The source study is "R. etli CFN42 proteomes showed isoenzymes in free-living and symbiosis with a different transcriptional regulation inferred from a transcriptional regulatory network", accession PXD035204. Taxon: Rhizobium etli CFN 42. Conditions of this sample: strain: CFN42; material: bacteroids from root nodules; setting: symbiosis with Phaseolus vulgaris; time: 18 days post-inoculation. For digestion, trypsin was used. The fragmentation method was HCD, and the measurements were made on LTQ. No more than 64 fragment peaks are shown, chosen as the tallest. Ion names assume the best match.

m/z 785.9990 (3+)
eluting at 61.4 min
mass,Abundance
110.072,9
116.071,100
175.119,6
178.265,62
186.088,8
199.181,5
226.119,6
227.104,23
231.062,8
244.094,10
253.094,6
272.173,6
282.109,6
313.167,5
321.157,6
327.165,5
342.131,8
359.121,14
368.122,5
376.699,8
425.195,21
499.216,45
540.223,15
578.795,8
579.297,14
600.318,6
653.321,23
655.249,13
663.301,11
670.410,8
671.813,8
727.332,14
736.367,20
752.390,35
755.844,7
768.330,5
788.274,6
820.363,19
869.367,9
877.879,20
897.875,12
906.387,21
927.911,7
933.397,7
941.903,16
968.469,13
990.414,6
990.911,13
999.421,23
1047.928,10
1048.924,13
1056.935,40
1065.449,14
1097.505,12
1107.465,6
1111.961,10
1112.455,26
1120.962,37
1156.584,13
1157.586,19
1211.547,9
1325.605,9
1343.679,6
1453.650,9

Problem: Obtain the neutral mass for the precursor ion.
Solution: The calculation (m/z − 1.00728) × 3 returns 2354.975 Da.

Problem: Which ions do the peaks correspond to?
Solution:
* 116.071 = y1
* 653.321 = b5
* 327.165 = b5²⁺
* 752.390 = b6
* 376.699 = b6²⁺
* 968.469 = b8
* 1097.505 = b9
* 1211.547 = b10
* 1325.605 = b11
* 663.301 = b11²⁺
* 1453.650 = b12
* 727.332 = b12²⁺
* 755.844 = b13²⁺
* 820.363 = b14²⁺
* 877.879 = b15²⁺
* 906.387 = b16²⁺
* 941.903 = b17²⁺
* 999.421 = b18²⁺
* 1056.935 = b19²⁺
* 1120.962 = b20²⁺
* 226.119 = y2-H2O
* 227.104 = y2-NH3
* 342.131 = y3-NH3
* 869.367 = b15-NH3²⁺
* 897.875 = b16-NH3²⁺
* 933.397 = b17-NH3²⁺
* 990.414 = b18-H2O²⁺
* 990.911 = b18-NH3²⁺
* 1047.928 = b19-H2O²⁺
* 1111.961 = b20-H2O²⁺
* 1112.455 = b20-NH3²⁺
* 186.088 = internal QG
* 231.062 = internal DD
* 244.094 = internal EN
* 359.121 = internal DDQ
* 110.072 = Imm-H

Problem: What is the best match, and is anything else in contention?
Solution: HRDMIVSEENNQGEDGADDQP, 0.99

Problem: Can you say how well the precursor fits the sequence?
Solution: A theoretical m/z of 785.9963 puts the error at +3.5 ppm.

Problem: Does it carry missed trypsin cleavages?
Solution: Missed after R2; count 1.

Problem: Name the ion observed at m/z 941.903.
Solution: For m/z 941.903, the assignment is b17²⁺: the first 17 residues (HRDMIVSEENNQGEDGA), charge 2+.

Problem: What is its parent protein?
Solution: GTPase Obg (obg, Q2K2X6), residues 343 to 363.